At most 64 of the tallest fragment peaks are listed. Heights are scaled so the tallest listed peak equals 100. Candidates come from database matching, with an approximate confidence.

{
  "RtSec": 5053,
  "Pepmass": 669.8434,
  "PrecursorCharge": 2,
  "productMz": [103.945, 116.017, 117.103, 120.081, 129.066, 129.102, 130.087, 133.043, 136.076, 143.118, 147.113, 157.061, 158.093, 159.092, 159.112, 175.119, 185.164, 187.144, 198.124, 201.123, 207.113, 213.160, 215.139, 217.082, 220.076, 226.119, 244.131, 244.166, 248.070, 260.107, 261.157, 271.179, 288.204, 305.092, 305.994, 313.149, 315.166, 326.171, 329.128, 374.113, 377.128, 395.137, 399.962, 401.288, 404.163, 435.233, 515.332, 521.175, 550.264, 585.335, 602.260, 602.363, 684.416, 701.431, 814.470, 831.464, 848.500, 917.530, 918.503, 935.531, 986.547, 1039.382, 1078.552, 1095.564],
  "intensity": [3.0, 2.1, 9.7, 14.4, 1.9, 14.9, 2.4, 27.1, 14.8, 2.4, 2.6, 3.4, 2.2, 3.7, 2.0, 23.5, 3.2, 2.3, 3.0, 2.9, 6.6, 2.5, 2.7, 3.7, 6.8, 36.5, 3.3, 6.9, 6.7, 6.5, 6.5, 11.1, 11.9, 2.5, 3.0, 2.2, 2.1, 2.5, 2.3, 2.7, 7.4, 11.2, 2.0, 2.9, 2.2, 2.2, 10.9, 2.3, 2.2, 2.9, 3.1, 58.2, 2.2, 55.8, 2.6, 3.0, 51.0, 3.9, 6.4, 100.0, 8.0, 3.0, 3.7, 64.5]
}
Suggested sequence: GSVC(cam)SFVSNILR [0.99]
PTMs: carbamidomethylation on C4
Molecular formula: C57H95N17O18S
Precursor mass error: -2.9 ppm
Explained intensity: 78%
Backbone bonds with an ion: 9 of 11
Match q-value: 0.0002
Organism: Clostridioides difficile
Measured neutral mass: 1337.672 Da
Fragment ions: {"y8": 935.531, "y9": 1095.564, "y5": 602.363, "y6": 701.431, "y7": 848.500, "b3-H2O": 226.119, "imm. C(cam)": 133.043, "y1": 175.119, "imm. F": 120.081, "y2": 288.204, "int. C(cam)SF": 395.137, "y2-NH3": 271.179, "y4": 515.332, "int. C(cam)SF-H2O": 377.128, "int. C(cam)S-CO": 220.076, "int. C(cam)S": 248.070, "int. VC(cam)": 260.107, "y8-NH3": 918.503, "y8-H2O": 917.530, "b3": 244.131, "y5-NH3": 585.335, "y3": 401.288, "y1-NH3": 158.093, "b4": 404.163, "int. SNI": 315.166}

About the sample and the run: The biological source of the sample is Clostridioides difficile 630. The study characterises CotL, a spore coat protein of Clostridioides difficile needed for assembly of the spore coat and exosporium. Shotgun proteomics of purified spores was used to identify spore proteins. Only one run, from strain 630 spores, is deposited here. Sample conditions: strain: 630; material: spores; extract: total spore proteins, urea 8 M. Peptides were generated by digestion with trypsin. The measurements used Q Exactive HF as the mass spectrometer and HCD for fragmentation.